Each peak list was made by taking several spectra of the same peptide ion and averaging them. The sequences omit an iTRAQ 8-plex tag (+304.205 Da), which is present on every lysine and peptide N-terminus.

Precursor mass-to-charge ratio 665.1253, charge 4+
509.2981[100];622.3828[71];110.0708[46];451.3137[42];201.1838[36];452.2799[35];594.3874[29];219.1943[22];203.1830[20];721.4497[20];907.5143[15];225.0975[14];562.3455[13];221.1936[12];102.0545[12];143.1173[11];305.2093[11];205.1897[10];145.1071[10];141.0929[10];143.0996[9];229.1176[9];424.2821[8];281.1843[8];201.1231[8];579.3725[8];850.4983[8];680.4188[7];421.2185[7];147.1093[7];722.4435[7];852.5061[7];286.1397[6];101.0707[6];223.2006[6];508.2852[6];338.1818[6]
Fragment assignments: 451.3137: y1 +K; 579.3725: y2 +Q; 680.4188: y3 +T; 852.5061: y5 +TA; 452.2799: b1 +F; 509.2981: b2 +G; 622.3828: b3 +I; 721.4497: b4 +V; 850.4983: b5 +E; 907.5143: b6 +G; 562.3455: y2-NH3; 424.2821: a1; 594.3874: a3; 201.1231: internal-TV; 225.0975: internal-HS; 229.1176: internal-VE; 286.1397: internal-VEG; 338.1818: internal-TVH; 101.0707: imm. Q; 102.0545: imm. E; 110.0708: imm. H; 305.2093: intact tag; 722.4435: b4+i
Likeliest peptide: FGIVEGLM(ox)TTVHSITATQK
Confidence: confident
Not ruled out: none found
Monoisotopic mass: 2656.4719 Da
Explained intensity: 74%
Order not fixed by the main ion series: L7-I14, T15-A16

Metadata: The biological source of the sample is Arabidopsis thaliana. Fragmented by HCD.